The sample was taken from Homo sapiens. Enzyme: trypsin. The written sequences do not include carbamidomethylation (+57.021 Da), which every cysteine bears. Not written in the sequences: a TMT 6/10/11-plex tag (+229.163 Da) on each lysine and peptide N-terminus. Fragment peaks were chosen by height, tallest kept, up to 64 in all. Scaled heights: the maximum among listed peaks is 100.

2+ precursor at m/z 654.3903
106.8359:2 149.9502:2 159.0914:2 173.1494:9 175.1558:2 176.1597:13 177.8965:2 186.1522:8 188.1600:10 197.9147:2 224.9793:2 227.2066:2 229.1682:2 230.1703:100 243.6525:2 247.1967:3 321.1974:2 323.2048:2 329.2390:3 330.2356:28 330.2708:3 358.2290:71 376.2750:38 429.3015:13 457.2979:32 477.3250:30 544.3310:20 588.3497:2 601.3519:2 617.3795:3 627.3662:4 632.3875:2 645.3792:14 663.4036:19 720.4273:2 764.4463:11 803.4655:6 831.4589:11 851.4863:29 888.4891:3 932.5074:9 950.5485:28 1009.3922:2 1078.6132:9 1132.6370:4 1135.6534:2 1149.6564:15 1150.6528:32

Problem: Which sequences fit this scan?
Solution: QVSTWTK
P(correct): 99%
Not ruled out: none

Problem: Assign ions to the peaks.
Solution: 230.1703 (intact tag), 358.2290 (b1), 376.2750 (y1), 457.2979 (b2), 477.3250 (y2), 851.4863 (y5), 330.2356 (a1), 950.5485 (y6), 544.3310 (b3), 663.4036 (y3), 645.3792 (b4), 429.3015 (a2), 831.4589 (b5), 764.4463 (y4), 932.5074 (b6), 803.4655 (a5), 627.3662 (b4-H2O), 617.3795 (a4), 159.0914 (W immonium)

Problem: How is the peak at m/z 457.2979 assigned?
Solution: m/z 457.2979 represents b2, namely the first 2 residues (QV), charge 1+.

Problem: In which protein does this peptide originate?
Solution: Acyl-CoA dehydrogenase family member 11 (ACAD11, Q709F0), residues 179 to 185.

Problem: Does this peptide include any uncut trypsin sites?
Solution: No site was missed.